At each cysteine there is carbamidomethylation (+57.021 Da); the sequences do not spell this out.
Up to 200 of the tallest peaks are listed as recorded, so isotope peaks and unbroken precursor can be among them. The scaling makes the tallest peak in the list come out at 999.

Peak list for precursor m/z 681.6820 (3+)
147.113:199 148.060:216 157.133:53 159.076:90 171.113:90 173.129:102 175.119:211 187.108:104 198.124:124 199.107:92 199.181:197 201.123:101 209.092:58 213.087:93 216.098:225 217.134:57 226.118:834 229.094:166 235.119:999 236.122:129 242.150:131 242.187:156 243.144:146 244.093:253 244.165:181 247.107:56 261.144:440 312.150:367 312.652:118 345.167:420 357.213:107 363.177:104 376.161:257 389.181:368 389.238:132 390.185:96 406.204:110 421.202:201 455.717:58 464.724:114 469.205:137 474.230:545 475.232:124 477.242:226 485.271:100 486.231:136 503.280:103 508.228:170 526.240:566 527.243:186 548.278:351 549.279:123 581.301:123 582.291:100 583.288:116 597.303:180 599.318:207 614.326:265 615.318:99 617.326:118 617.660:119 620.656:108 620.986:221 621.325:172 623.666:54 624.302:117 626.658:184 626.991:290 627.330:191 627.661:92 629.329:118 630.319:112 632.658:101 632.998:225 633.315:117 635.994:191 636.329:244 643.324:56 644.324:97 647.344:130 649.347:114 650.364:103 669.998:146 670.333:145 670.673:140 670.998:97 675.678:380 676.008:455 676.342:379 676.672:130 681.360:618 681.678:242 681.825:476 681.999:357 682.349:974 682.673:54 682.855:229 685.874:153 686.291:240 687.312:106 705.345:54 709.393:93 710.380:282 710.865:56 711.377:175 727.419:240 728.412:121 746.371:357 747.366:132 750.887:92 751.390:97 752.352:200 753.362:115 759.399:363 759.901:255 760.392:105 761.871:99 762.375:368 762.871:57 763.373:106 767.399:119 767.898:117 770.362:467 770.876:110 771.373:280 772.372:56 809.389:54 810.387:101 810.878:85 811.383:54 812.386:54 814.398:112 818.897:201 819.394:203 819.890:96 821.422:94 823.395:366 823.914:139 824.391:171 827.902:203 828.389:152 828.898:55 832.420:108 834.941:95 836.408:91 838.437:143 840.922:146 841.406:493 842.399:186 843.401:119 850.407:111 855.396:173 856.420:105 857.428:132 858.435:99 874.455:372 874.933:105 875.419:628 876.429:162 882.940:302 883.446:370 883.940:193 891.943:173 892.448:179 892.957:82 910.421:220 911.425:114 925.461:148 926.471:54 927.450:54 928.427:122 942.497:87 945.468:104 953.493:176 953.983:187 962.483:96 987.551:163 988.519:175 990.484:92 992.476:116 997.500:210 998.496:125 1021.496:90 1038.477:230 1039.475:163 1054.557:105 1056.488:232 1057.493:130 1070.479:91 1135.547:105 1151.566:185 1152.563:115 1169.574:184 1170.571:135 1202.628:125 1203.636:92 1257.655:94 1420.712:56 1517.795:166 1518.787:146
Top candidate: HPQYPFASQLKNENKIE
Certainty: confident
Modified residues: none | Mass error: +1.0 ppm | Backbone bonds with an ion: 15 of 16 | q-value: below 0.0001 | Taxon: Nasonia vitripennis
Fragment annotation: 148.06 [y1], 159.08 [int AS], 198.12 [int PQ-CO], 216.10 [int SQ], 226.12 [int PQ], 235.12 [b2], 236.12 [b2 13C], 242.15 [int QL], 242.19 [int LK], 243.14 [y4-H2O^2+], 244.09 [int NE], 261.14 [y2], 312.15 [b5^2+], 312.65 [b5^2+ 13C], 345.17 [b3-H2O], 363.18 [b3], 389.18 [int PQY], 389.24 [y3], 390.19 [int PQY 13C], 421.20 [b7^2+], 455.72 [b8-H2O^2+], 464.72 [b8^2+], 485.27 [y4-H2O], 486.23 [int PQYP], 503.28 [y4], 508.23 [b4-H2O], 526.24 [b4], 527.24 [b4 13C], 614.33 [y5-H2O], 635.99 [y16^3+], 636.33 [y16^3+ 13C], 649.35 [b11^2+], 675.68 [precursor-H2O^3+], 676.01 [precursor-H2O^3+ 13C], 676.34 [precursor-H2O^3+ 13C2], 676.67 [precursor-H2O^3+ 13C3], 681.68 [precursor^3+], 710.87 [y12^2+], 746.37 [y6], 750.89 [y13-NH3^2+], 751.39 [y13-NH3^2+ 13C], 752.35 [b6-H2O], 753.36 [b6-H2O 13C], 759.40 [y13^2+], 759.90 [y13^2+ 13C], 761.87 [b13-H2O^2+], 762.38 [b13-NH3^2+], 762.87 [b13-NH3^2+ 13C], 770.36 [b6], 770.88 [b13^2+], 818.90 [b14-H2O^2+], 819.39 [b14-H2O^2+ 13C], 819.89 [b14-H2O^2+ 13C2], 823.40 [b7-H2O], 824.39 [b7-H2O 13C], 827.90 [b14^2+], 832.42 [y14-NH3^2+], 840.92 [y14^2+], 841.41 [b7], 857.43 [y7-NH3], 858.44 [y7-NH3 13C], 874.46 [y7], 882.94 [b15-H2O^2+], 883.45 [b15-NH3^2+], 883.94 [b15-NH3^2+ 13C], 891.94 [b15^2+], 892.45 [b15^2+ 13C], 892.96 [b15^2+ 13C2], 910.42 [b8-H2O], 911.43 [b8-H2O 13C], 928.43 [b8], 953.49 [y16^2+], 987.55 [y8], 1038.48 [b9-H2O], 1039.48 [b9-H2O 13C], 1056.49 [b9], 1057.49 [b9 13C], 1151.57 [b10-H2O], 1152.56 [b10-H2O 13C], 1169.57 [b10], 1170.57 [b10 13C], 1202.63 [y10], 1203.64 [y10 13C], 1517.80 [y13], 1518.79 [y13 13C]

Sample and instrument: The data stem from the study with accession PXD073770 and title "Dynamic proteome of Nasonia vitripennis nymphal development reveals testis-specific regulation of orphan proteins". Biological source: Nasonia vitripennis. Protease used: trypsin. Instrument of acquisition: Q Exactive HF.